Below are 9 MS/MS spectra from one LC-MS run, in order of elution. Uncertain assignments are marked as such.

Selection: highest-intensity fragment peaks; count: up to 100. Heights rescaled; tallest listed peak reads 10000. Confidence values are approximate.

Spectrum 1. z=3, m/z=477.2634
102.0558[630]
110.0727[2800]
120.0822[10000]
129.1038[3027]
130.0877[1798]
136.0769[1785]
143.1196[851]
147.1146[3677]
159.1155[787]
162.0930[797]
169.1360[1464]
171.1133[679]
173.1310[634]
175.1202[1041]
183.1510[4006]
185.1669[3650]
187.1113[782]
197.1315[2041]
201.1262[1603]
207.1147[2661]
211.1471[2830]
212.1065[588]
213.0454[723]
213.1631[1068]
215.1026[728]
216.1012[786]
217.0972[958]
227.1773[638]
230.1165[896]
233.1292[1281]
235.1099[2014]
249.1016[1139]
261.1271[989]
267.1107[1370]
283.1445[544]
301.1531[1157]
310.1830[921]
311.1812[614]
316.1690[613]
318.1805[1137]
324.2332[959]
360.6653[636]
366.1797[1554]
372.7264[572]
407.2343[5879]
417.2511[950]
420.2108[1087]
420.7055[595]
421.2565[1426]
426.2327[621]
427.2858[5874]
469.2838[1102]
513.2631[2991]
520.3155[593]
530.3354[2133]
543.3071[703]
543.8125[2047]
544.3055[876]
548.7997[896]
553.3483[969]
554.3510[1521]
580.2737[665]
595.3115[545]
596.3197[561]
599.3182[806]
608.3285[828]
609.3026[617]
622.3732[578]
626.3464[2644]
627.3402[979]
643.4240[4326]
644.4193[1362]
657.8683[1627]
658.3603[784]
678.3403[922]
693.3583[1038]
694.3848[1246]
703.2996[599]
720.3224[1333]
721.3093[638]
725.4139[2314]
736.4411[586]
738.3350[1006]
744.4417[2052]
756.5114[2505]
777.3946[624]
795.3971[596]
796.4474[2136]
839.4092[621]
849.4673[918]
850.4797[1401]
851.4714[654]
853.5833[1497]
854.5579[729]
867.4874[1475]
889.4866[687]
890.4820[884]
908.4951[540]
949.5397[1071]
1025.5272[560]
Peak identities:
175.1202: y_1
426.2327: y_3
513.2631: y_4
626.3464: y_5
725.4139: y_6
796.4474: y_7
867.4874: y_8
548.7997: y_11^2
235.1099: b_2
608.3285: y_5-H2O
849.4673: y_8-H2O
217.0972: b_2-H2O
316.1690: b_3-H2O
207.1147: a_2
212.1065: internal ASA-H2O
230.1165: internal ASA
301.1531: internal ASAA
110.0727: H immonium
120.0822: F immonium
Sequences that fit:
* FSVASAAAVLSHNR, 99%

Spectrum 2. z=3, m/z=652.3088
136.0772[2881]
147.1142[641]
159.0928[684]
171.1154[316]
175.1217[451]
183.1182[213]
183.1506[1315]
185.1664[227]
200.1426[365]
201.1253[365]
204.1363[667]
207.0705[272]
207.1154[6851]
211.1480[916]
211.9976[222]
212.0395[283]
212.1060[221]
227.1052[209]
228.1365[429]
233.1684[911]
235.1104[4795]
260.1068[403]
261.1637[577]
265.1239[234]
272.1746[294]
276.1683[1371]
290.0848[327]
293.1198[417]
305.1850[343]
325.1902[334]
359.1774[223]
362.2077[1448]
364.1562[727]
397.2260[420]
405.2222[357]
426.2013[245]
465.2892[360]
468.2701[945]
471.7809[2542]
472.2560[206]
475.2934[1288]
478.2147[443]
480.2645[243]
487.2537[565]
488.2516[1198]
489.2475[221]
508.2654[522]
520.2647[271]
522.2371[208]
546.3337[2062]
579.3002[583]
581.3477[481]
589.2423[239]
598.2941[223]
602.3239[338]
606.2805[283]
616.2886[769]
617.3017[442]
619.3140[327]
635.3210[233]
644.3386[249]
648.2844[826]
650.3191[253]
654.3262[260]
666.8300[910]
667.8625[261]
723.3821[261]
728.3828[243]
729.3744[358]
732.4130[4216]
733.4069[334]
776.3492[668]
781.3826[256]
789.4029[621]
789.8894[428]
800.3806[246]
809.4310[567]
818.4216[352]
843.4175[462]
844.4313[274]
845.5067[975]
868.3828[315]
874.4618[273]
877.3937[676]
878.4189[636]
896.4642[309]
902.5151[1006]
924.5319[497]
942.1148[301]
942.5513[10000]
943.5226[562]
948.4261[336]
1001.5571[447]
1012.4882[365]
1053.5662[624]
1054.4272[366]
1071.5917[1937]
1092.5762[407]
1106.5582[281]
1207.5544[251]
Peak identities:
175.1217: y_1
276.1683: y_2
488.2516: y_4
648.2844: y_5
776.3492: y_6
877.3937: y_7
948.4261: y_8
261.1637: b_2
520.2647: b_4
878.4189: b_7
233.1684: a_2
Sequences that fit:
* FIMQVVC[Carbamidomethyl]EATQC[Carbamidomethyl]PDTR, 90%

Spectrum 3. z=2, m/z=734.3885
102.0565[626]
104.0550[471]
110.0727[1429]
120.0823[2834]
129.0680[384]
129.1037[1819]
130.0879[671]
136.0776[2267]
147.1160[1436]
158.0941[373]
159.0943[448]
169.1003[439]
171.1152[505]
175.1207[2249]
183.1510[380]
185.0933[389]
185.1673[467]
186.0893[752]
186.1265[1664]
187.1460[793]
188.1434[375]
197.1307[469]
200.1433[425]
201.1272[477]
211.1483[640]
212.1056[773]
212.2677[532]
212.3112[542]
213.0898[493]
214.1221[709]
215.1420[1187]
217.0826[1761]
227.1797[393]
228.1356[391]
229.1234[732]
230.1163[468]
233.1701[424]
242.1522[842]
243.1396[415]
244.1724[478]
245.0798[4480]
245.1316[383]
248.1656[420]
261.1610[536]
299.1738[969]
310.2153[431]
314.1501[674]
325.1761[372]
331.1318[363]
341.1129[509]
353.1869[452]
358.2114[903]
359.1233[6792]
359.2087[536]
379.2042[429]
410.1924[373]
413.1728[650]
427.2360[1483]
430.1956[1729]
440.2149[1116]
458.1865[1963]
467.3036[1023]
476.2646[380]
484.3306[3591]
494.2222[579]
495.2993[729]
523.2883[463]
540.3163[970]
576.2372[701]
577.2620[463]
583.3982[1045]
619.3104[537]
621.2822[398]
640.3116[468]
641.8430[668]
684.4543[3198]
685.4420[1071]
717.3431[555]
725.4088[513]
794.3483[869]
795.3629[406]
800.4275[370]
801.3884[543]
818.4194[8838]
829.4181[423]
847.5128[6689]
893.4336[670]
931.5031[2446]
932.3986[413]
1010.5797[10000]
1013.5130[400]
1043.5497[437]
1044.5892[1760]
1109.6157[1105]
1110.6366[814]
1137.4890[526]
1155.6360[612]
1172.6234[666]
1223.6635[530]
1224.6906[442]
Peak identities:
175.1207: y_1
484.3306: y_4
583.3982: y_5
684.4543: y_6
847.5128: y_7
1010.5797: y_8
245.0798: b_2
359.1233: b_3
458.1865: b_4
158.0941: y_1-NH3
467.3036: y_4-NH3
341.1129: b_3-H2O
217.0826: a_2
331.1318: a_3
430.1956: a_4
310.2153: internal VPL
102.0565: E immonium
136.0776: Y immonium
Sequences that fit:
* DENVYYTVPLVR, 99%

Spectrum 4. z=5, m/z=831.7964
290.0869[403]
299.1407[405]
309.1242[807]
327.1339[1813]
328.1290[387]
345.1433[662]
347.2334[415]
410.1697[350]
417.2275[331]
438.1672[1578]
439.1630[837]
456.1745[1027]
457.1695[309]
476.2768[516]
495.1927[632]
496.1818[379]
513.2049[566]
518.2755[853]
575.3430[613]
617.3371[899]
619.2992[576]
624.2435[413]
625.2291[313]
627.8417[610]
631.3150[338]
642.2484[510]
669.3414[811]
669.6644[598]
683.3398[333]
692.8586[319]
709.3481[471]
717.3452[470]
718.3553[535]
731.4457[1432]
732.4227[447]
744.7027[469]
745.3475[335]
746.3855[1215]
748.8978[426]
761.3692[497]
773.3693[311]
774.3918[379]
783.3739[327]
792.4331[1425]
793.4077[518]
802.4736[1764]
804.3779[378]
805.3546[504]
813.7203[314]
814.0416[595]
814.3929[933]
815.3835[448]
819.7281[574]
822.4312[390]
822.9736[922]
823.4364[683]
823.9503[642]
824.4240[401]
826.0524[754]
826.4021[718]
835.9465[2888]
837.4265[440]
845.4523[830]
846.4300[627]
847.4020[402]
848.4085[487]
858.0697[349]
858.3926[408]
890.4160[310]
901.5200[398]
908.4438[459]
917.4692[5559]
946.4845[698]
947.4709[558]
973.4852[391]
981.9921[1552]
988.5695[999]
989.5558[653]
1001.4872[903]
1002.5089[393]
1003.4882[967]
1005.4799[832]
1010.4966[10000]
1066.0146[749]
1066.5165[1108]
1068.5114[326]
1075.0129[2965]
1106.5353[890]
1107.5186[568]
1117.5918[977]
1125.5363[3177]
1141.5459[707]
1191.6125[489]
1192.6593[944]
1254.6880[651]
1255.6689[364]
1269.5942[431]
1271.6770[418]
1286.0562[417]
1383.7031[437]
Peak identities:
417.2275: y_4
518.2755: y_5
617.3371: y_6
746.3855: y_7
845.4523: y_8
1005.4799: y_9
1106.5353: y_10
1269.5942: y_11
774.3918: b_14^2
631.3150: b_17^3
1003.4882: b_18^2
718.3553: b_19^3
1141.5459: b_20^2
761.3692: b_20^3
848.4085: y_15-H2O^2
1002.5089: b_9-H2O
709.3481: b_13-NH3^2
1068.5114: b_19-NH3^2
Sequences that fit:
* KGINQHVQN[Deamidated]GYHGIVMNNFEC[Carbamidomethyl]EPAFYTC[Carbamidomethyl]VEVTAGNR, 40%
* KGINQHVQNGYHGIVMN[Deamidated]NFEC[Carbamidomethyl]EPAFYTC[Carbamidomethyl]VEVTAGNR, 20%
* KGINQHVQNGYHGIVMNN[Deamidated]FEC[Carbamidomethyl]EPAFYTC[Carbamidomethyl]VEVTAGNR, 15%
* KGIN[Deamidated]QHVQNGYHGIVMNNFEC[Carbamidomethyl]EPAFYTC[Carbamidomethyl]VEVTAGNR, 5%
* other, 20%

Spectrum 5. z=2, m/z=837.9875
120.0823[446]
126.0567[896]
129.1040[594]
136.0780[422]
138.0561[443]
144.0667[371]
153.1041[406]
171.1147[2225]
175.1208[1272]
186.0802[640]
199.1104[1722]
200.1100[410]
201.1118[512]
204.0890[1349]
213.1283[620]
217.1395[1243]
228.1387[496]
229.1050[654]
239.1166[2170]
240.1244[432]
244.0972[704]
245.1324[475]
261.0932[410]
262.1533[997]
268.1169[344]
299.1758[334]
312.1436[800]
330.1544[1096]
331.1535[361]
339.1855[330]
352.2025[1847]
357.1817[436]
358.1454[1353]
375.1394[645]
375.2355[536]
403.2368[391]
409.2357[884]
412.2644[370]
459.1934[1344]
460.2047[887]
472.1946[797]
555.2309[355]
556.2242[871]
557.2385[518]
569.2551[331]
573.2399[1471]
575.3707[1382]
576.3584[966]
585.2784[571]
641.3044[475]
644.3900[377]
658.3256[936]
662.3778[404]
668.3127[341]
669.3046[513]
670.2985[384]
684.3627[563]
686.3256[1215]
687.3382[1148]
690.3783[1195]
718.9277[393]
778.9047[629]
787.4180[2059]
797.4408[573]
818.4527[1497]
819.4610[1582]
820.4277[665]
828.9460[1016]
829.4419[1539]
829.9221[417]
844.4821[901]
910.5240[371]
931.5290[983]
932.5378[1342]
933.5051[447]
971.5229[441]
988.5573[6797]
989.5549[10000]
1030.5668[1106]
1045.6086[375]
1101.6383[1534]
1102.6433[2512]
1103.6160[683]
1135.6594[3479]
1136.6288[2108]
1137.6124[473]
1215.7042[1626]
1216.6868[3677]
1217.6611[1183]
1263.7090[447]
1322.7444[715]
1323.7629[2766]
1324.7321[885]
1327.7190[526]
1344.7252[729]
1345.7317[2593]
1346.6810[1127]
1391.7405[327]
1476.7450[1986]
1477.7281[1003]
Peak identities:
175.1208: y_1
409.2357: y_3
684.3627: y_5
797.4408: y_6
910.5240: y_7
1135.6594: y_9
1263.7090: y_10
171.1147: b_2
412.2644: b_5
153.1041: b_2-H2O
120.0823: F immonium
Sequences that fit:
* GILGAQPQLIFQPHR, 85%
* other, 15%

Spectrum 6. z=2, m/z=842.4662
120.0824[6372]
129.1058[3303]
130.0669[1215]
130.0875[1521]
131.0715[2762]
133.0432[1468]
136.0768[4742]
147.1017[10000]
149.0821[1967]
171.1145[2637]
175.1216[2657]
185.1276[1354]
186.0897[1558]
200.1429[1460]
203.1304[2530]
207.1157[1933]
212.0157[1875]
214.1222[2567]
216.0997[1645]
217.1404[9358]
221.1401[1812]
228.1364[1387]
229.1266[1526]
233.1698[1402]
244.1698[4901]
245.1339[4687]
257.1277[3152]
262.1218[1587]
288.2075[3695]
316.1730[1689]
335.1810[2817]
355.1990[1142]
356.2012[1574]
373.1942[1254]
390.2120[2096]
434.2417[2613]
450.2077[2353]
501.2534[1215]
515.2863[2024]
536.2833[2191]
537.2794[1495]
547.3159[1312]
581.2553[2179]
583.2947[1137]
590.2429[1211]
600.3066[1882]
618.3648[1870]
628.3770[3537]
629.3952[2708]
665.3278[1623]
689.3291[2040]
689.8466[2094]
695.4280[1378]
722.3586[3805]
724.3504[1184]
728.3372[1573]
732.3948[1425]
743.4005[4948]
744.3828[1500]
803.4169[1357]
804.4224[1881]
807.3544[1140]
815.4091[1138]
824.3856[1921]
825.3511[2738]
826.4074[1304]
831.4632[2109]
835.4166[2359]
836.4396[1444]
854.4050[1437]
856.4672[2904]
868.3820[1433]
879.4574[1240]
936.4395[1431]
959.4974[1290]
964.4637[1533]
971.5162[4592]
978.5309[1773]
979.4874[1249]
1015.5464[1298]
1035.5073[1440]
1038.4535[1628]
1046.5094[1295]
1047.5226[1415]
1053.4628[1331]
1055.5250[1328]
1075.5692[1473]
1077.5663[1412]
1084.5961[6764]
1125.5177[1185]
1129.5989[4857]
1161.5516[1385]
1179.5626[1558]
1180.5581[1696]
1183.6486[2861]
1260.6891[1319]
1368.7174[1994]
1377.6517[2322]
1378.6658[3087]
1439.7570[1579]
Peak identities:
244.1698: y_2
515.2863: y_5
628.3770: y_6
743.4005: y_7
856.4672: y_8
971.5162: y_9
1084.5961: y_10
1183.6486: y_11
1368.7174: y_13
1439.7570: y_14
245.1339: b_2
316.1730: b_3
373.1942: b_4
501.2534: b_5
600.3066: b_6
130.0875: y_1-NH3
355.1990: y_3-H2O
583.2947: b_6-NH3
217.1404: a_2
257.1277: internal AGQ
Sequences that fit:
* MIAGQVLDIN[Deamidated]LAAEPK, 99%

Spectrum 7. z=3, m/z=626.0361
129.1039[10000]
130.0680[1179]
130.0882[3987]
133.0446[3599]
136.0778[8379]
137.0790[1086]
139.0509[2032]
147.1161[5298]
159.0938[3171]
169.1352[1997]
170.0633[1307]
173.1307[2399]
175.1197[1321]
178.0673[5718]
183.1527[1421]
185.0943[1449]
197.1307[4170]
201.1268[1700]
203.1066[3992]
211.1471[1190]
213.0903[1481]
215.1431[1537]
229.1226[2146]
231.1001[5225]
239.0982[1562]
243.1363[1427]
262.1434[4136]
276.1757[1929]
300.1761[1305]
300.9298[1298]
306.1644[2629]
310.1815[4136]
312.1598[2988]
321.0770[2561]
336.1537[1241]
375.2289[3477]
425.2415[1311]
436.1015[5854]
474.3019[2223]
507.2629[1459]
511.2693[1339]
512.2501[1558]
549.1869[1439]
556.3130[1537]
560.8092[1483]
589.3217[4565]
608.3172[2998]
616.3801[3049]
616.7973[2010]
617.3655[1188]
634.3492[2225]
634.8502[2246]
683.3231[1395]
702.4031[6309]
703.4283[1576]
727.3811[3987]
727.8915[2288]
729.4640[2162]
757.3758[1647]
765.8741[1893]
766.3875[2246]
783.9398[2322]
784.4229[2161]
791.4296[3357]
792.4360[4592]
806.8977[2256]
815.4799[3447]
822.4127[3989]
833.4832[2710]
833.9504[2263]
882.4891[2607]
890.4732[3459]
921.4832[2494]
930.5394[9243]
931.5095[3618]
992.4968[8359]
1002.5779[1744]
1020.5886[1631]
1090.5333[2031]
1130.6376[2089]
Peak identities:
175.1197: y_1
616.3801: y_5
729.4640: y_6
1002.5779: y_8
1130.6376: y_9
634.3492: y_10^2
727.3811: y_11^2
783.9398: y_12^2
833.4832: y_13^2
211.1471: b_2
300.1761: y_5-NH3^2
183.1527: a_2
133.0446: C(cam) immonium
159.0938: W immonium
634.8502: y_10^2 13C
Sequences that fit:
* LPVLWHQC[Carbamidomethyl]LLTLVQR, 90%

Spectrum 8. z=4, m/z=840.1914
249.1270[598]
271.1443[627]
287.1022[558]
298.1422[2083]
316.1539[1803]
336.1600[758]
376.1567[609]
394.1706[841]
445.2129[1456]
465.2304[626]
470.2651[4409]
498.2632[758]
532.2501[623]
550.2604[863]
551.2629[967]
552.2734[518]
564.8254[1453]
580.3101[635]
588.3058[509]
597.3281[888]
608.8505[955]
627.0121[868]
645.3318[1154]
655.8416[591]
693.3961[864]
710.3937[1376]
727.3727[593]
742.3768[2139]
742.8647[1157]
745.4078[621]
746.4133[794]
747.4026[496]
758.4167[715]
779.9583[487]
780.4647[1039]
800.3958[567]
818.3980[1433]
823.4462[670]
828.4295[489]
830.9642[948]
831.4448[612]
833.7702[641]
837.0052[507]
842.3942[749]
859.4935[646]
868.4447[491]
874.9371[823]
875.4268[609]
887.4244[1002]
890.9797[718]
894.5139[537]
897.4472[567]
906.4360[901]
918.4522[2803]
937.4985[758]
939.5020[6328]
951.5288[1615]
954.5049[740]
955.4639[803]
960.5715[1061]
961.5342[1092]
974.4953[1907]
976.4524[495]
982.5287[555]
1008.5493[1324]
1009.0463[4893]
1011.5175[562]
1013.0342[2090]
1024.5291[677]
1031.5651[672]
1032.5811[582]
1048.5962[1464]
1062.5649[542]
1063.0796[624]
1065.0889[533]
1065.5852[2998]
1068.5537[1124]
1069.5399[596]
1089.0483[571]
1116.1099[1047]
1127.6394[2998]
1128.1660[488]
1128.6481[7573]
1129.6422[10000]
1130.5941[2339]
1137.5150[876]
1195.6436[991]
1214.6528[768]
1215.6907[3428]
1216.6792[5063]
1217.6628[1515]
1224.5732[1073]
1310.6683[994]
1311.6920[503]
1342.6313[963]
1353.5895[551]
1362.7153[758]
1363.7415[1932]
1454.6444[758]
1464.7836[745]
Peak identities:
588.3058: y_4
645.3318: y_5
818.3980: y_14^2
874.9371: y_15^2
918.4522: y_16^2
1024.5291: y_18^2
1089.0483: y_19^2
823.4462: b_8
954.5049: b_9
1011.5175: b_10
1068.5537: b_11
1310.6683: b_13
655.8416: b_13^2
Sequences that fit:
* LSAMHGLIMGGLEVISITDNTPIPHN[Deamidated]GC[Carbamidomethyl]RPR, 65%
* LSAMHGLIMGGLEVISITDN[Deamidated]TPIPHNGC[Carbamidomethyl]RPR, 20%
* other, 15%

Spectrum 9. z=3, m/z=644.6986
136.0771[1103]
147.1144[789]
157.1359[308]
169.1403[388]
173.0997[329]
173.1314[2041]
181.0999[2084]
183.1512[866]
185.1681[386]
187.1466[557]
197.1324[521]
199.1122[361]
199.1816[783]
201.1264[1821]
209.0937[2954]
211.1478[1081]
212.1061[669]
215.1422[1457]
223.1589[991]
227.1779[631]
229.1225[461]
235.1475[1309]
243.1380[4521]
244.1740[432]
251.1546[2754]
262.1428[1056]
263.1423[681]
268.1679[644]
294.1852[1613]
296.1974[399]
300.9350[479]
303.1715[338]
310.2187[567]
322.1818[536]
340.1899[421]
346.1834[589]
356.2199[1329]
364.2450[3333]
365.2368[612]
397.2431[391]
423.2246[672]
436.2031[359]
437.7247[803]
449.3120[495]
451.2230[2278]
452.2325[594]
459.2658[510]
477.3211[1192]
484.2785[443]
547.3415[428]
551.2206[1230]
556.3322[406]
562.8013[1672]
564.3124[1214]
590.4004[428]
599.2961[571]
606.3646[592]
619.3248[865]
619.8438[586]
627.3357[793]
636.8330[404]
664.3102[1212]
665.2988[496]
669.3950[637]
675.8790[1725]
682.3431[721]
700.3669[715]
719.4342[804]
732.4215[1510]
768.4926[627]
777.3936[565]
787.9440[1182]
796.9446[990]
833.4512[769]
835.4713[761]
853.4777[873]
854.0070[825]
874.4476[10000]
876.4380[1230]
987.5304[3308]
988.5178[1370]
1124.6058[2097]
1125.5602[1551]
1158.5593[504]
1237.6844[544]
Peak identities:
147.1144: y_1
262.1428: y_2
551.2206: y_4
664.3102: y_5
777.3936: y_6
874.4476: y_7
437.7247: y_7^2
987.5304: y_8
1124.6058: y_9
562.8013: y_9^2
1237.6844: y_10
619.3248: y_10^2
675.8790: y_11^2
732.4215: y_12^2
796.9446: y_13^2
853.4777: y_14^2
340.1899: b_3
787.9440: y_13-H2O^2
209.0937: b_2-H2O
322.1818: b_3-H2O
451.2230: b_4-H2O
564.3124: b_5-H2O
199.1122: a_2
356.2199: internal LEI
477.3211: internal IILH
Sequences that fit:
* EPLEIILHLPLLC[Carbamidomethyl]EDK, 99%

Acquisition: The sample originates from Homo sapiens. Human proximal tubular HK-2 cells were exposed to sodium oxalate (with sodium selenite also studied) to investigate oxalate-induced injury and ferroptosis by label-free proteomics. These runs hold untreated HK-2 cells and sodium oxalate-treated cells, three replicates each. Sample details: strain: HK-2; material: cells; treatment: sodium oxalate. Protease used: trypsin. Instrument = Q Exactive; fragmentation = HCD.